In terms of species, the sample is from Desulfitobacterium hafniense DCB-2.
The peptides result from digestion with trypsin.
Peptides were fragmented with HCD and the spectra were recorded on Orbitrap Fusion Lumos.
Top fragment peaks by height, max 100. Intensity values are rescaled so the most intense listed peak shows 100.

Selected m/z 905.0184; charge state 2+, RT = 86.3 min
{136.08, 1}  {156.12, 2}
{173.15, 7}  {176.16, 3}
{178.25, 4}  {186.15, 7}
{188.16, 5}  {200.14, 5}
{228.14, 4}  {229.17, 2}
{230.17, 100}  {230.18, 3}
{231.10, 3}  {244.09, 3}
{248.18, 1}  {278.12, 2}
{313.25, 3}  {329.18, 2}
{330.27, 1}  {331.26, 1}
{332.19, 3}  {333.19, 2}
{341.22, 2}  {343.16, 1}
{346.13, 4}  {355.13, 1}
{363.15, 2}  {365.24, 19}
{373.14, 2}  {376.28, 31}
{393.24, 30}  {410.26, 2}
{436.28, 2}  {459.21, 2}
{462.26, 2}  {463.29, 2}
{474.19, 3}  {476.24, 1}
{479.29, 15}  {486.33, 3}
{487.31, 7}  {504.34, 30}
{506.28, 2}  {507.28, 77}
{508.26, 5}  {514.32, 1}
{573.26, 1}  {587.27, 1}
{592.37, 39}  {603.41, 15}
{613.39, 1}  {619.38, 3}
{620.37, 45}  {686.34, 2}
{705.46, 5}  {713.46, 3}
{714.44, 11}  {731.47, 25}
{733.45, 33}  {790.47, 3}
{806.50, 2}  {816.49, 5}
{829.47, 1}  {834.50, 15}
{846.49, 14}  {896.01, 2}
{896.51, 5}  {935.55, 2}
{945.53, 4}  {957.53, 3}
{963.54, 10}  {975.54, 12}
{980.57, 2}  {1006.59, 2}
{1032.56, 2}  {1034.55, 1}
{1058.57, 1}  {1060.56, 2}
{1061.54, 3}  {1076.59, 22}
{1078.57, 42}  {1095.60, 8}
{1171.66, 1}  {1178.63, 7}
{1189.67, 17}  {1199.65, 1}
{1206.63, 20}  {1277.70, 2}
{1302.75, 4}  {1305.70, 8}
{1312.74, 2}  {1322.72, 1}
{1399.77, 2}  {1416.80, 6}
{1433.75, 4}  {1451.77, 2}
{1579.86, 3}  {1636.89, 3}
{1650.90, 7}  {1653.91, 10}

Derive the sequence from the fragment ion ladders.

The precursor at m/z 905.0184, charge 2+, has a neutral mass of 1808.022 Da.

y ladder, starting at 19.018 for water plus a proton, read from the C-terminus:
y1 376.28: +357.26 = K(+229.16)
y2 504.34: +128.06 = Q
y3 603.41: +99.07 = V
y4 731.47: +128.06 = Q
y5 846.49: +115.02 = D
y6 975.54: +129.05 = E
y7 1076.59: +101.05 = T
y8 1189.67: +113.08 = L/I
y9 1302.75: +113.08 = L/I
y10 1416.80: +114.05 = N
From the end of the y ladder to the whole peptide (MH+): 392.23 = Y with the terminal +229.16

With a proton (1.007) as the starting point, the b ladder from the N-terminus reads:
b1 393.24: +392.23 = Y with the terminal +229.16
b2 507.28: +114.04 = N
b3 620.37: +113.09 = L/I
b4 733.45: +113.08 = L/I
b5 834.50: +101.05 = T
b6 963.54: +129.04 = E
b7 1078.57: +115.03 = D
b8 1206.63: +128.06 = Q
b9 1305.70: +99.07 = V
b10 1433.75: +128.05 = Q
(MH+ - H2O) less the final b ion: 357.27 = K(+229.16)

The sequence assigned to this spectrum is [+229.1629]-YNILTEDQVQK[+229.1629], and its computed mass is 1808.009 Da. The mass differences alone cannot distinguish L from I.

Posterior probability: 99%
Labelled peaks: 230.17 = intact tag | 507.28 = b2 | 620.37 = b3 | 1078.57 = b7 | 592.37 = a3 | 733.45 = b4 | 376.28 = y1 | 393.24 = b1 | 504.34 = y2 | 731.47 = y4 | 1076.59 = y7 | 1206.63 = b8 | 365.24 = a1 | 1189.67 = y8 | 603.41 = y3 | 834.50 = b5 | 479.29 = a2 | 846.49 = y5 | 975.54 = y6 | 714.44 = y4-NH3 | 963.54 = b6 | 1305.70 = b9 | 487.31 = y2-NH3 | 1178.63 = a8 | 1416.80 = y10 | 896.51 = p-NH3++ | 705.46 = a4 | 200.14 = int(NI-CO) | 816.49 = b5-H2O | 228.14 = int(NI) | 1302.75 = y9 | 1433.75 = b10 | 945.53 = b6-H2O | 346.13 = int(TED) | 486.33 = y2-H2O | 1061.54 = b7-NH3 | 231.10 = int(TE) | 244.09 = int(DQ) | 474.19 = int(TEDQ) | 957.53 = y6-H2O | 713.46 = y4-H2O | 459.21 = int(LTED) | 1277.70 = a9 | 935.55 = a6 | 806.50 = a5 | 896.01 = p-H2O++ | 373.14 = int(EDQ) | 341.22 = int(NIL) | 1399.77 = y10-NH3 | 1060.56 = b7-H2O | 1171.66 = y8-H2O | 1058.57 = y7-H2O | 829.47 = y5-NH3 | 355.13 = int(EDQ-H2O) | 343.16 = int(DQV) | 136.08 = immonium Y